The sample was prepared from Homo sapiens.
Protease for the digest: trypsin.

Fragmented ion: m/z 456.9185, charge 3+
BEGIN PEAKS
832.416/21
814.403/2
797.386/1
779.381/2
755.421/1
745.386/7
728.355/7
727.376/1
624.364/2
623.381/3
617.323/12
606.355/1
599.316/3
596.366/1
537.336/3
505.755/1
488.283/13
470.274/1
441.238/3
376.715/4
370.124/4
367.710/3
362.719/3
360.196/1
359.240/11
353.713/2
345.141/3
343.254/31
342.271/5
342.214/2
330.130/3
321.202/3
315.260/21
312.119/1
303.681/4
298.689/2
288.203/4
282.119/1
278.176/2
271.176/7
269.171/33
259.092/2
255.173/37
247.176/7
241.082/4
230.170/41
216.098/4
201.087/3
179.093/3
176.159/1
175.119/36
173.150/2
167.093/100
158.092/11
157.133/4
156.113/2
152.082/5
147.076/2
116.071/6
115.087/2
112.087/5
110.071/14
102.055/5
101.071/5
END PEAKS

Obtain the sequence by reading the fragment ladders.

The precursor's neutral mass is 1367.734 Da, given m/z 456.9185 and charge 3+.

The y ions, taken from the C-terminus, build up from water plus a proton (19.018):
y1 175.119: +156.101 = R
y2 288.203: +113.084 = L/I
y3 359.240: +71.037 = A
y4 488.283: +129.043 = E
y5 617.323: +129.040 = E
y6 745.386: +128.063 = Q
y7 832.416: +87.030 = S
Mass difference, last y ion to MH+: 536.32 = a gap of unknown composition

b ladder as read from the N-terminus, with a proton (1.007) as the base:
b1 343.254: +342.247 = L/I with the terminal +229.16
b2 537.336: +194.082 = H(+57.02)
b3 624.364: +87.028 = S

[+229.1629]-IH[+57.0215]SQEEALR matches; calculated mass 1367.736 Da. The masses do not tell L from I, so that choice is not read from the ladders.

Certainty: 0.90
Explained peaks:
mz,ion
101.071,imm(Q)
102.055,imm(E)
110.071,imm(H)
112.087,imm(R-17)
158.092,y(1)-17
175.119,y(1)
201.087,internal-EA
216.098,internal-SQ
230.170,cleaved tag
241.082,internal-EE-18
259.092,internal-EE
269.171,b(2)^2
271.176,y(2)-17
282.119,internal-H[+57.0215]S
288.203,y(2)
303.681,b(3)-18^2
312.119,internal-EEA-18
315.260,a(1)
330.130,internal-EEA
342.214,y(3)-17
343.254,b(1)
345.141,internal-SQE
359.240,y(3)
367.710,b(4)-18^2
376.715,b(4)^2
441.238,b(5)^2
470.274,y(4)-18
488.283,y(4)
505.755,b(6)^2
537.336,b(2)
596.366,a(3)
599.316,y(5)-18
606.355,b(3)-18
617.323,y(5)
624.364,b(3)
727.376,y(6)-18
728.355,y(6)-17
745.386,y(6)
814.403,y(7)-18
832.416,y(7)